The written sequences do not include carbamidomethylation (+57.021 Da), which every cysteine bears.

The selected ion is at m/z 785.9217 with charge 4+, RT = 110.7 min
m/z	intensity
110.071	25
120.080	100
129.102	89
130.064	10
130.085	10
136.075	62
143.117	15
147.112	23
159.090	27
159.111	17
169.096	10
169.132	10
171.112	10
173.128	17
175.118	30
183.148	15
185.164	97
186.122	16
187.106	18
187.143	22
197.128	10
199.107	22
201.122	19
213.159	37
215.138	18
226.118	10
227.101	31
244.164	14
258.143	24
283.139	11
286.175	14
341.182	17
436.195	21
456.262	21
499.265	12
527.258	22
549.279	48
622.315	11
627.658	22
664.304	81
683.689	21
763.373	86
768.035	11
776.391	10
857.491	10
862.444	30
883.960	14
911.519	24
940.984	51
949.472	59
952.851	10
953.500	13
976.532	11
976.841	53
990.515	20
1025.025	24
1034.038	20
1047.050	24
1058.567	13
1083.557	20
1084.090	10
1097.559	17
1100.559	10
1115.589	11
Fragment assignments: 175.118 y(1) +R, 436.195 y(3) +TC, 549.279 y(4) +L, 664.304 y(5) +D, 763.373 y(6) +V, 862.444 y(7) +V, 949.472 y(8) +S, 1097.559 y(20)++, 976.841 y(27)+++, 213.159 b(2) +VI, 1047.050 b(20)++, 185.164 a(2), 159.111 VS-CO internal, 169.096 VS-H2O internal, 169.132 VP-CO internal, 171.112 PT-CO internal, 186.122 GK internal, 187.106 VS internal, 187.143 LT-CO internal, 197.128 VP internal, 199.107 PT internal, 215.138 LT internal, 227.101 PE internal, 283.139 N[Ammonia-loss]GK internal, 286.175 VSV internal, 622.315 PELN[Ammonia-loss]GK internal, 120.080 imm. F
Best match: VIPELN[Ammonia-loss]GKLTGMAFRVPTANVSVVDLTCR 0.30
Neutral mass: 3139.658 Da

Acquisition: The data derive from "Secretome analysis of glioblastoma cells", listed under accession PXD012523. This one is from Homo sapiens. Conditions of this sample: strain: LN308 glioblastoma cell line; material: conditioned medium (secretome); medium: serum-free DMEM; extract: ethanol-precipitated proteins, tryptic digest. The digest was prepared with trypsin. Note that the data were acquired on Q Exactive with HCD fragmentation.